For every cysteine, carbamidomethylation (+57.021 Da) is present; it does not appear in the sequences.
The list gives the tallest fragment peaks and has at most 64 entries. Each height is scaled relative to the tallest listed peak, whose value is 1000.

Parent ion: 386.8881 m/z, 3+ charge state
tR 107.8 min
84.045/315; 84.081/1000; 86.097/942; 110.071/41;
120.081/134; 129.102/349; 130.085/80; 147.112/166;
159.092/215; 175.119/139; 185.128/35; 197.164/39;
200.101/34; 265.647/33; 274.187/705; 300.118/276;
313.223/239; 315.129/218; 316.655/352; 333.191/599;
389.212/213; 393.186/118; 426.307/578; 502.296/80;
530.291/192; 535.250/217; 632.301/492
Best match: KALLTPSDWK
Assignment confidence: high, 99%
Modified residues: none
Formula: C54H87N13O15
Calculated mass: 1157.6445 Da
Intensity explained: 71%
Bond coverage: 6 of 9
Species: Pseudomonas putida
Residues whose order the peaks leave open: K1-L3, S7-D8
Peaks accounted for:
84.081: Imm-K-17
86.097: Imm-L/I
129.102: y1-18
130.085: y1-17
147.112: y1
159.092: Imm-W
185.128: int. AL
300.118: int. PSD
313.223: b3
316.655: y5^2+
333.191: y2
426.307: b4
535.250: y4
632.301: y5

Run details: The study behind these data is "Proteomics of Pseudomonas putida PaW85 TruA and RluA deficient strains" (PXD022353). Origin (species): Pseudomonas putida KT2440. Proteins were proteolysed with trypsin. Recorded on LTQ Orbitrap XL.